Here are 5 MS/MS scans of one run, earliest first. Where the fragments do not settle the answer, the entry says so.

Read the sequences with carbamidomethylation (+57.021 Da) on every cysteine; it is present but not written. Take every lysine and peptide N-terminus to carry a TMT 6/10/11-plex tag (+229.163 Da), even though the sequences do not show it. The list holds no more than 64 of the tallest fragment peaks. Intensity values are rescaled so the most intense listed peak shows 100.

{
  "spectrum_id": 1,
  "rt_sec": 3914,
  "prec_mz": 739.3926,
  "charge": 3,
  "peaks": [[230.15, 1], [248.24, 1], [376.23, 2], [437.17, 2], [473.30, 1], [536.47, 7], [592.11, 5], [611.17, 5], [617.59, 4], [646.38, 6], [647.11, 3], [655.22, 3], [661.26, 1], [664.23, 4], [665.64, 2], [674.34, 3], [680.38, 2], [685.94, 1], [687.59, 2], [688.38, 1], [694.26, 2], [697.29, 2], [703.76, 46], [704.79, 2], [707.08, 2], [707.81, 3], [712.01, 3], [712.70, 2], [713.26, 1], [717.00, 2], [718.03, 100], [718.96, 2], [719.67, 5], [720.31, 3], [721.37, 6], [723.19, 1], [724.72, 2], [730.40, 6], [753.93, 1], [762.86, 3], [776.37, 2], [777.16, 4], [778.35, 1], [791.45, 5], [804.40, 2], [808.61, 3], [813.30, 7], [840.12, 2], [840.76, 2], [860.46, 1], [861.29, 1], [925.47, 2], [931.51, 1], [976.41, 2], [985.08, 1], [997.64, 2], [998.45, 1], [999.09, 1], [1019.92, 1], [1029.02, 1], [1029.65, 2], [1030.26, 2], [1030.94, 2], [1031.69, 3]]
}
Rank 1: ETRQEYALAM[+15.9949]IQCK via the M+1 peak
ID confidence: moderate
Annotated peaks: 664.23 y(3) | 719.67 b(10)++ | 776.37 b(11)++

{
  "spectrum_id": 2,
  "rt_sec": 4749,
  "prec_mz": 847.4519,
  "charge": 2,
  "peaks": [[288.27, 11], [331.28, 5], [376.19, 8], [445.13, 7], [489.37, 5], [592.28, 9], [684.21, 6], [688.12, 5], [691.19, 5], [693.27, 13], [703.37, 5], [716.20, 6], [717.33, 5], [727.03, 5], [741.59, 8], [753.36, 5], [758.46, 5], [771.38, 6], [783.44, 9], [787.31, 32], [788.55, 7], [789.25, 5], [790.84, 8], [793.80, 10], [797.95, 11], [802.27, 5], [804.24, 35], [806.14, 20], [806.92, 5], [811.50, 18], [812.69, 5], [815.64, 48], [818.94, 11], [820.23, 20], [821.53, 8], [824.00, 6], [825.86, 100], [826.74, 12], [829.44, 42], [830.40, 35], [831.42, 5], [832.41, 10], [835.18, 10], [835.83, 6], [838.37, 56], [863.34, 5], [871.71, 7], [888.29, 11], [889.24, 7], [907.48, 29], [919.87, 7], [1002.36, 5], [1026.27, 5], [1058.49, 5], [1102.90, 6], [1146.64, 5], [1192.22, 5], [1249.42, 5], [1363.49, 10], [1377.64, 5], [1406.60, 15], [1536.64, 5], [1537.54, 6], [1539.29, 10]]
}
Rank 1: SQFTITPGSEQ[+0.9840]IR
ID confidence: high
Formula: C71[13C]4H121N18[15N]O25 | Intensity explained: 25% | Protein: Aconitate hydratase, mitochondrial (Aco2, Q99KI0) | Protein positions: 412-424
Annotated peaks: 288.27 y(2) | 445.13 b(2) | 592.28 b(3) | 693.27 b(4) | 787.31 y(7) | 789.25 b(5)-NH3 | 838.37 p-H2O++ | 888.29 y(8) | 889.24 y(8) M+1 | 907.48 b(6) | 1377.64 y(12) | 1406.60 b(11)

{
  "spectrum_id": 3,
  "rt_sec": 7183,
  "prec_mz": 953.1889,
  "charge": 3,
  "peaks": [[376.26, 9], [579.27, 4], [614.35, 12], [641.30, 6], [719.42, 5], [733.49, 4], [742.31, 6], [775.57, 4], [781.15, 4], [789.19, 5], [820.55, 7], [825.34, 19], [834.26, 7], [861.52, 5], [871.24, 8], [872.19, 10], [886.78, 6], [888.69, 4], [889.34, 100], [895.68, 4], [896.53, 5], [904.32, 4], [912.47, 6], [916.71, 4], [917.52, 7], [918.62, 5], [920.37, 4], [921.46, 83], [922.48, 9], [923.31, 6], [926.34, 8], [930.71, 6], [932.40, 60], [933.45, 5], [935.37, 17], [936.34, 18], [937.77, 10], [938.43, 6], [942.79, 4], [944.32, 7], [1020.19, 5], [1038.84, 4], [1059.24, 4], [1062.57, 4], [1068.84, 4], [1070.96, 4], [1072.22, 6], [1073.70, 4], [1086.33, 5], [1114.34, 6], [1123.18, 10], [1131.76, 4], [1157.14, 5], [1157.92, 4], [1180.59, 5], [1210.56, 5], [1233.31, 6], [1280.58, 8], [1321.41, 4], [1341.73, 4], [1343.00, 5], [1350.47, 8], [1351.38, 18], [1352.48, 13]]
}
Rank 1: GIVDQSQQ[+0.9840]AYQEAFEISKK
ID confidence: low
Also possible: GIVDQSQ[+0.9840]QAYQEAFEISKK, very low; GIVDQ[+0.9840]SQQAYQEAFEISKK, very low
Positional isomers that this scan does not fully resolve.
Protein: 14-3-3 protein zeta/delta (Ywhaz, P63101) | Protein positions: 140-158
Annotated peaks, assuming the first: 376.26 y(1) | 579.27 b(9)++ | 614.35 b(4) | 733.49 y(2) | 820.55 y(3) | 825.34 b(13)++ | 889.34 b(14)-H2O++

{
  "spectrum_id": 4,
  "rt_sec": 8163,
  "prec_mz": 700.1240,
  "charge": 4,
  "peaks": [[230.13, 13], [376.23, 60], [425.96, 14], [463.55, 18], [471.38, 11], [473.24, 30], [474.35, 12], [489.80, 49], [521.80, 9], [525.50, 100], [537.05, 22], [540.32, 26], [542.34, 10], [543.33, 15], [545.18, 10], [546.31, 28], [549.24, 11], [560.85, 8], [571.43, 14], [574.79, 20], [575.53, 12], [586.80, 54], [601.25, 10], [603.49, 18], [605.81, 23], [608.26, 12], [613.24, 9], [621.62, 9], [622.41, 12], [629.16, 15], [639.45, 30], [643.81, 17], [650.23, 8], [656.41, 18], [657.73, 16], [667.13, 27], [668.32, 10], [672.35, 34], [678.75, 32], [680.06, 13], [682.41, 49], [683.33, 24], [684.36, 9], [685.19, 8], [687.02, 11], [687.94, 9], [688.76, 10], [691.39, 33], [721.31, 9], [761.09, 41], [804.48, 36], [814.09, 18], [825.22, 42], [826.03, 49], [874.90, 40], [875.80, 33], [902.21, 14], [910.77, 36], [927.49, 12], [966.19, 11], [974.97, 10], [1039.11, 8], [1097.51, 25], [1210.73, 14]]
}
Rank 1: HQILEQAVEDYAETVHQ[+0.9840]LSK
ID confidence: high
Formula: C118[13C]8H199N29[15N]2O40 | Intensity explained: 37% | Protein: Spectrin beta chain, non-erythrocytic 1 (Sptbn1, Q62261) | Protein positions: 1634-1653
Annotated peaks: 376.23 y(1) | 425.96 b(5)++ | 471.38 y(6)++ | 489.80 b(6)++ | 521.80 y(7)++ | 525.50 b(7)++ | 574.79 b(8)++ | 608.26 b(3) | 639.45 b(9)++ | 650.23 y(15)+++ | 721.31 b(4) | 761.09 y(11)++ | 814.09 b(12)++ | 825.22 y(12)++ | 874.90 y(13)++ | 910.77 y(14)++ | 974.97 y(15)++ | 1039.11 y(16)++

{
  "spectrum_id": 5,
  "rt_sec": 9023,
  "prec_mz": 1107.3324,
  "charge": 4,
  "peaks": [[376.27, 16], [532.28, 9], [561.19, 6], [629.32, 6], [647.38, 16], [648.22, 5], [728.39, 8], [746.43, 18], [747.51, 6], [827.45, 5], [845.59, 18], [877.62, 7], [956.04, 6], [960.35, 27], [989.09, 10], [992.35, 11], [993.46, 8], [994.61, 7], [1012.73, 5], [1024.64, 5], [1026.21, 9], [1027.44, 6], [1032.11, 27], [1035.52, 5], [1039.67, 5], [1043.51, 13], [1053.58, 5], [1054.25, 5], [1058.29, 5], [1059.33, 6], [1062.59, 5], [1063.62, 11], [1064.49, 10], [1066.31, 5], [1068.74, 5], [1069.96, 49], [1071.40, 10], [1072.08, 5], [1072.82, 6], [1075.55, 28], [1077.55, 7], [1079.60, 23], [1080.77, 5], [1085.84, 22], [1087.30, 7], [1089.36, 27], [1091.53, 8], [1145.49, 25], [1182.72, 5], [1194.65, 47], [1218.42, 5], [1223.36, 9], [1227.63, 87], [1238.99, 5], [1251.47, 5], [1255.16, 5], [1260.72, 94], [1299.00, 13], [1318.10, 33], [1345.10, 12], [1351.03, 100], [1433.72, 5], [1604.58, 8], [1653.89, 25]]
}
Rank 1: RGTGGVDTAAVGGVFDVSNADRLGFSEVELVQM[+15.9949]VVDGVK via the M+1 peak
ID confidence: low
Also possible: RGTGGVDTAAVGGVFDVSN[+0.9840]ADRLGFSEVELVQM[+15.9949]VVDGVK, very low
Deamidation and a 13C precursor both add about 1 Da.
Protein: Creatine kinase B-type (Ckb, Q04447) | Protein positions: 320-358
Annotated peaks, assuming the first: 376.27 y(1) | 532.28 y(3) | 629.32 y(4)-H2O | 647.38 y(4) | 648.22 y(4) M+1 | 728.39 y(5)-H2O | 746.43 y(5) | 747.51 y(5) M+1 | 827.45 y(6)-H2O | 989.09 b(28)+++ | 1032.11 b(29)+++ | 1069.96 b(30)+++ | 1071.40 y(28)+++ | 1079.60 b(21)-H2O++ | 1194.65 b(33)+++ | 1223.36 b(23)++ | 1227.63 b(34)+++ | 1260.72 b(35)+++ | 1299.00 b(36)+++ | 1318.10 b(37)+++ | 1351.03 b(38)+++

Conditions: The specimen is from Mus musculus. Sample conditions: strain: C57BL/6J background; material: hippocampus; time: postnatal day 20; extract: total proteome (phospho-enrichment flow-through), high-pH reversed-phase fraction; tmt mix: 5 control and 5 Ndr1/2 double knockout hippocampi; fraction: high-pH fraction 4. Proteins were cut into peptides with trypsin. Tandem mass spectra were obtained on Orbitrap Eclipse by means of CID fragmentation. Low-resolution MS/MS; allow 0.5 m/z on fragment masses.